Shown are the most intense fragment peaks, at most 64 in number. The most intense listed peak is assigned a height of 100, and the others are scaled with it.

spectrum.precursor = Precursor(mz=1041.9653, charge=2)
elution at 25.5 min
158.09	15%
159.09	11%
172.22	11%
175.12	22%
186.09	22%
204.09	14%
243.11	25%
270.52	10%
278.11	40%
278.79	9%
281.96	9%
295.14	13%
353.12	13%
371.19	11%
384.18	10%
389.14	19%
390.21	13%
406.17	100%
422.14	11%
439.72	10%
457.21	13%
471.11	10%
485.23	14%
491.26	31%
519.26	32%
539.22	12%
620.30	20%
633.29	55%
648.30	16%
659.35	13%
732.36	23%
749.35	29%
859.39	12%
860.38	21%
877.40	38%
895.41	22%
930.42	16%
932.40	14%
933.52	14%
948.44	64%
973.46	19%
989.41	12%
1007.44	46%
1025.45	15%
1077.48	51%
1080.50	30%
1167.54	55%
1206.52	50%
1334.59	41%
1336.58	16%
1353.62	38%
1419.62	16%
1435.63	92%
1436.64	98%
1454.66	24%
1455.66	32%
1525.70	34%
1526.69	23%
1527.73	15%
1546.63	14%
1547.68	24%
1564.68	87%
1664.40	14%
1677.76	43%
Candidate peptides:
1) YNQLETQEEAQEETGWK (confidence 0.99)
Mods: none | Formula: C89H131N23O35 | Intensity explained: 56% | Cleavages seen: 13 of 16 | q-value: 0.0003 | Order taken from the database: Y1-N2, G15-K17
Identified fragments:
y3	390.21
y4	491.26
y5	620.30
y8	948.44
y9	1077.48
y12	1435.63
y13	1564.68
y14	1677.76
b2	278.11
b3	406.17
b4	519.26
b5	648.30
b6	749.35
b7	877.40
b10	1206.52
b11	1334.59
y8-H2O	930.42
b3-NH3	389.14
b7-H2O	859.39
b7-NH3	860.38
b8-NH3	989.41
int. NQ	243.11
int. QLE	371.19
imm W	159.09
y12 isotope	1436.64

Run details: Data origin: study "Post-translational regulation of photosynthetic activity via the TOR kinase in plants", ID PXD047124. Species: Nicotiana benthamiana. Sample details: material: leaf; treatment: biotin labelling; time: 30 min; extract: streptavidin enrichment of biotinylated proteins. For digestion, trypsin was used. Instrument = Q Exactive; fragmentation = HCD.